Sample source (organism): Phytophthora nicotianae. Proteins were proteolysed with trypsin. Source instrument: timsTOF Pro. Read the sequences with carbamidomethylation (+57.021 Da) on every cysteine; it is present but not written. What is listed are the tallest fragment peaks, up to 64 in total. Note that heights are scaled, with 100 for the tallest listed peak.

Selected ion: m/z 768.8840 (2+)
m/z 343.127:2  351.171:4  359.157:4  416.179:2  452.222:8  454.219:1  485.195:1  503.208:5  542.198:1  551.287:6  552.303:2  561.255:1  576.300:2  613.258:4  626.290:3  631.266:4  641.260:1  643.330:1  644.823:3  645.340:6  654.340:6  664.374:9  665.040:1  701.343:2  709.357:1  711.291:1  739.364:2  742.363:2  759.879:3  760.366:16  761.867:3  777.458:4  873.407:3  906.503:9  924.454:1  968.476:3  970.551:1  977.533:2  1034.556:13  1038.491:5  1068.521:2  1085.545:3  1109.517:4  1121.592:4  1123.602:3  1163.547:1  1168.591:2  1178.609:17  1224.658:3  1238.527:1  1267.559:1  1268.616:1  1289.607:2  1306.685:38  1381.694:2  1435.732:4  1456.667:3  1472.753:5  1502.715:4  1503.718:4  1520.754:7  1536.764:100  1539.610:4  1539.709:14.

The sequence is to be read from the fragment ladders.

At charge 2+, a precursor m/z of 768.8840 gives a neutral mass of 1535.753 Da.

y ions, from the C-terminus, starting at water plus a proton (19.018):
y 351.171: +332.153 = a gap (residues unknown)
y 452.222: +101.051 = T
y 551.287: +99.065 = V
y 664.374: +113.087 = L/I
y 777.458: +113.084 = L/I
y 906.503: +129.045 = E
y 977.533: +71.030 = A
y 1034.556: +57.023 = G
y 1121.592: +87.036 = S
y 1178.609: +57.017 = G
y 1306.685: +128.076 = Q
y 1435.732: +129.047 = E
Remaining mass between the last y ion and MH+: 101.03 = T

b-ion ladder, read starting at the N-terminus, from a single proton (1.007):
b 359.157: +358.150 = a gap (residues unknown)
b 416.179: +57.022 = G
b 503.208: +87.029 = S
b 631.266: +128.058 = maybe Q, or A + G; order not shown
b 873.407: +242.141 = maybe E + L/I, or K + N; order not shown
b 1085.545: +212.138 = maybe L/I + V; order not shown

Reading, N- to C-terminus: TEQGSGAELLVT<332.153> (unresolved stretches are given as masses). Each L may be isoleucine.

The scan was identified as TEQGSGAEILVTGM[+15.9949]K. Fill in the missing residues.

GM[+15.9949]K accounts for the 332.153 gap (calc. 332.152).
The whole peptide comes to 1535.750 Da, against 1535.753 measured.

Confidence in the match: 0.99
Interpreted peaks: 351.171 = y3; 359.157 = b3; 416.179 = b4; 452.222 = y4; 485.195 = b5-18; 503.208 = b5; 551.287 = y5; 613.258 = b7-18; 631.266 = b7; 644.823 = y13-18(2+); 664.374 = y6; 709.357 = y14-18(2+); 759.879 = precursor-18(2+); 760.366 = precursor-17(2+); 777.458 = y7; 873.407 = b9; 906.503 = y8; 968.476 = b10-18; 977.533 = y9; 1034.556 = y10; 1068.521 = b11-17; 1085.545 = b11; 1121.592 = y11; 1168.591 = b12-18; 1178.609 = y12; 1306.685 = y13; 1435.732 = y14; 1536.764 = precursor